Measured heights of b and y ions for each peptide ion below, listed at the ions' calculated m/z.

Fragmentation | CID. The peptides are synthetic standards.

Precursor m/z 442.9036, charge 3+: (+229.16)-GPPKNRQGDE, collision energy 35
148.060:0.10 = y1
263.087:0.06 = y2
287.192:0.29 = b1
305.200:0.21 = b4^2+
359.659:0.04 = y6^2+
362.221:0.10 = b5^2+
384.244:0.25 = b2
423.707:0.12 = y7^2+
504.301:0.23 = b7^2+
532.812:0.19 = b8^2+
590.325:1.00 = b9^2+
604.269:0.08 = y5
609.392:0.06 = b4
718.311:0.42 = y6
846.406:0.02 = y7

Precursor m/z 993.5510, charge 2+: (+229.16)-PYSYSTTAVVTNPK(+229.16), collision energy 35
376.276:0.32 = y1
473.328:1.00 = y2
490.286:0.14 = b2
577.318:0.18 = b3
580.348:0.03 = y9^2+
587.371:0.37 = y3
688.419:0.46 = y4
740.382:0.22 = b4
748.912:0.03 = y12^2+
787.488:0.57 = y5
827.414:0.18 = b5
830.443:0.05 = y13^2+
886.556:0.32 = y6
928.461:0.23 = b6
957.593:0.40 = y7
1029.509:0.22 = b7
1058.641:0.15 = y8
1100.546:0.49 = b8
1159.688:0.17 = y9
1199.615:0.85 = b9
1246.720:0.22 = y10
1298.683:0.51 = b10
1399.731:0.25 = b11
1409.784:0.11 = y11
1496.816:0.20 = y12
1513.774:0.34 = b12
1610.826:0.05 = b13

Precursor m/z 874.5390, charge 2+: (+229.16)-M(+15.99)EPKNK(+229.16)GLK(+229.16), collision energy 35
376.276:0.36 = y1
377.206:0.08 = b1
489.360:0.12 = y2
506.248:0.02 = b2
509.345:0.08 = y5^2+
546.381:0.09 = y3
573.392:0.19 = y6^2+
601.852:0.18 = b6^2+
603.301:0.04 = b3
621.919:0.02 = y7^2+
630.363:0.39 = b7^2+
686.905:1.00 = b8^2+
731.396:0.06 = b4
845.439:0.14 = b5
903.639:0.01 = y4
1017.682:0.09 = y5
1202.697:0.07 = b6
1242.830:0.02 = y7
1259.718:0.06 = b7
1371.872:0.07 = y8
1372.802:0.14 = b8

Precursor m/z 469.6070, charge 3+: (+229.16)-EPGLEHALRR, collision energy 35
175.119:0.33 = y1
258.174:0.04 = y4^2+
326.704:0.60 = y5^2+
331.220:0.11 = y2
359.213:0.30 = b1
391.225:0.07 = y6^2+
444.304:0.14 = y3
446.740:0.44 = b6^2+
447.767:0.22 = y7^2+
456.266:0.23 = b2
476.278:0.03 = y8^2+
482.258:0.11 = b7^2+
513.287:0.12 = b3
515.341:0.15 = y4
524.804:0.51 = y9^2+
538.801:0.10 = b8^2+
616.851:1.00 = b9^2+
626.371:0.92 = b4
652.400:0.04 = y5
755.414:0.37 = b5
781.443:0.03 = y6
892.473:0.01 = b6
1076.594:0.01 = b8

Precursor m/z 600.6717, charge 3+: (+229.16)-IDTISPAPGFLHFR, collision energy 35
322.187:0.06 = y2
343.254:0.03 = b1
360.203:0.01 = y5^2+
388.714:0.02 = y6^2+
437.240:1.00 = y7^2+
458.281:0.04 = b2
459.246:0.10 = y3
472.759:0.05 = y8^2+
521.285:0.56 = y9^2+
559.329:0.09 = b3
564.801:0.32 = y10^2+
572.330:0.18 = y4
621.343:0.01 = y11^2+
672.413:0.29 = b4
719.399:0.06 = y5
729.380:0.07 = y13^2+
739.914:0.11 = b12^2+
759.445:0.42 = b5
776.420:0.10 = y6
813.448:0.06 = b13^2+
873.473:0.51 = y7
927.535:0.37 = b7
944.510:0.05 = y8
1041.563:0.09 = y9